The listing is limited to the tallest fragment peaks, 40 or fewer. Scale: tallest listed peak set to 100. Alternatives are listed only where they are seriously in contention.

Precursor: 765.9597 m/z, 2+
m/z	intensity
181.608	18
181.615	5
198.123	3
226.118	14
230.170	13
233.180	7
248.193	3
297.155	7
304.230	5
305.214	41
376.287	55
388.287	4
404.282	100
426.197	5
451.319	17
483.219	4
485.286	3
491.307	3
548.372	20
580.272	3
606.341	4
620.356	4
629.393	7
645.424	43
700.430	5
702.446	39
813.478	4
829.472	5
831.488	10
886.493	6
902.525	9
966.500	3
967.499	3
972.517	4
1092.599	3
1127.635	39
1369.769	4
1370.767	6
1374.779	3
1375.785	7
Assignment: [TMTpro]-VPQAEGPPK[TMTpro]
Match confidence: almost certain
Modified residues: a TMTpro tag on the N-terminus and a TMTpro tag on K9
Precursor error: -0.9 ppm
Share of listed intensity explained: 81%
Backbone bonds with an ion: 7 of 8
From protein: Protein scribble homolog (SCRIB, Q14160)
Protein positions: 1367-1375
Precursor neutral mass: 1529.905 Da
Explained peaks: 198.123 -> int. PQ-CO; 226.118 -> int. PQ; 297.155 -> int. PQA; 305.214 -> cleaved tag; 376.287 -> a1; 404.282 -> b1; 426.197 -> int. PQAE; 451.319 -> y1; 483.219 -> int. PQAEG; 548.372 -> y2; 580.272 -> int. PQAEGP; 629.393 -> b3; 645.424 -> y3; 700.430 -> b4; 702.446 -> y4; 813.478 -> y5-H2O; 829.472 -> b5; 831.488 -> y5; 886.493 -> b6; 902.525 -> y6; 1127.635 -> y8

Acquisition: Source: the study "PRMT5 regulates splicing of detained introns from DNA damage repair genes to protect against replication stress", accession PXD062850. Sample: Homo sapiens. The sample: material: Merkel cell carcinoma cells. The proteins had been digested by trypsin. Note that the data were acquired on Orbitrap Eclipse with HCD fragmentation.